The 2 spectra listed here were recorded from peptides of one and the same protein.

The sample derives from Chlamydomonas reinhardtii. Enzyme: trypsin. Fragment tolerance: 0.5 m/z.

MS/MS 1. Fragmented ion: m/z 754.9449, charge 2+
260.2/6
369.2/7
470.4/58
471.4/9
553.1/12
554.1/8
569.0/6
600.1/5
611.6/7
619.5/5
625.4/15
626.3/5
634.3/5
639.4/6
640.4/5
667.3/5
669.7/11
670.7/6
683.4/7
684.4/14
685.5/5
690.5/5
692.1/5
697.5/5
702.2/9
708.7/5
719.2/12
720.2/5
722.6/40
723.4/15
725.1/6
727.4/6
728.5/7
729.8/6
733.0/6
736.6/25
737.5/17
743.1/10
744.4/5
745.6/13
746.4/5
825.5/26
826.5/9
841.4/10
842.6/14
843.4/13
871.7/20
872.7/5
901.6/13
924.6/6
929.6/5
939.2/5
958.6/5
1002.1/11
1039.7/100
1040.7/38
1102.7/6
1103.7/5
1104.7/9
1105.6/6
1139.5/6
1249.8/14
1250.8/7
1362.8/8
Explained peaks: y2+ 260.2, y4+ 470.4, y4+ isotope 471.4, b11++ 625.4, b5+ 639.4, y6+ 684.4, y6+ isotope 685.5, b7+ 825.5, b7+ isotope 826.5, b8+ 924.6, b9+ 1039.7, b9+ isotope 1040.7, b11+ 1249.8, b11+ isotope 1250.8, b12+ 1362.8
Best hit: LRQLQADVDPIIK
Estimated probability: 98%

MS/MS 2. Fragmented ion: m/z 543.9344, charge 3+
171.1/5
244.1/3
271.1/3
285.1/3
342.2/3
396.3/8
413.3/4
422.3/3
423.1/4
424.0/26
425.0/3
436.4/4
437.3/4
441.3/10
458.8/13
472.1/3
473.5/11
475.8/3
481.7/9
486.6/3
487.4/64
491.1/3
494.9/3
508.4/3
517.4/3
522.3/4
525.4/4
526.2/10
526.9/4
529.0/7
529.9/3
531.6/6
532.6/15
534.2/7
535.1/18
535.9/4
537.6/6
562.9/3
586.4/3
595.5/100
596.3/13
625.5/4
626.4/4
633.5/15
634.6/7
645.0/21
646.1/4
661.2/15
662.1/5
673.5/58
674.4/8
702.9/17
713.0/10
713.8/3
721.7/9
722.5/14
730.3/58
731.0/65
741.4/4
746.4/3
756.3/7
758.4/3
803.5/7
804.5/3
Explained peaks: b2+ 171.1, b3+ 285.1, b4+ 342.2, y7++ 424.0, b5+ or b9++ 441.3, y8++ 473.5, y13+++ 487.4, y10++ 595.5, y11++ 645.0, y12++ 673.5, y13++ 730.3
Best hit: GLNGVDEVPAEMKDR
Estimated probability: 99%

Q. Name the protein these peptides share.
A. Eukaryotic translation initiation factor 3 subunit E (CHLRE_12g498100v5, A8JGK5).

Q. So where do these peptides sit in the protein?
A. GLNGVDEVPAEMKDR (62-76), LRQLQADVDPIIK (84-96).

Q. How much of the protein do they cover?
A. 28 of the 428 residues, or 7%.